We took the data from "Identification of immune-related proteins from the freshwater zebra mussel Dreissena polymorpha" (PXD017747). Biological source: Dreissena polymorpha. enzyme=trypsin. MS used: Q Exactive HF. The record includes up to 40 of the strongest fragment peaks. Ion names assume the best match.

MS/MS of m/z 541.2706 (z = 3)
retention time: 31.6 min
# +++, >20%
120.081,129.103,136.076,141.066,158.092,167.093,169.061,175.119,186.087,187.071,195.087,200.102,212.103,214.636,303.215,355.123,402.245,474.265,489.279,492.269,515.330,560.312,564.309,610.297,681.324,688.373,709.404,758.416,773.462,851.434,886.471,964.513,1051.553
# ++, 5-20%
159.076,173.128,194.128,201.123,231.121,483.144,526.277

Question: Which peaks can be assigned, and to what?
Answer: 136.076 imm Y, 158.092 a(2), 159.076 int(AD-CO), 169.061 b(2)-NH3, 173.128 int(SL-CO), 175.119 y(1), 186.087 b(2), 187.071 int(AD), 200.102 int(AQ), 201.123 int(SL), 303.215 y(2), 355.123 b(4)-NH3, 489.279 y(4), 526.277 y(9)++, 560.312 y(5), 688.373 y(6), 851.434 y(7), 964.513 y(8), 1051.553 y(9)

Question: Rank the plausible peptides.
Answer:
  ANADAQSLYQAGEKR (confidence 99%)

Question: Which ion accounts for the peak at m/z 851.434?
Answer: The m/z 851.434 peak is y(7), meaning the last 7 residues (YQAGEKR), charge 1+.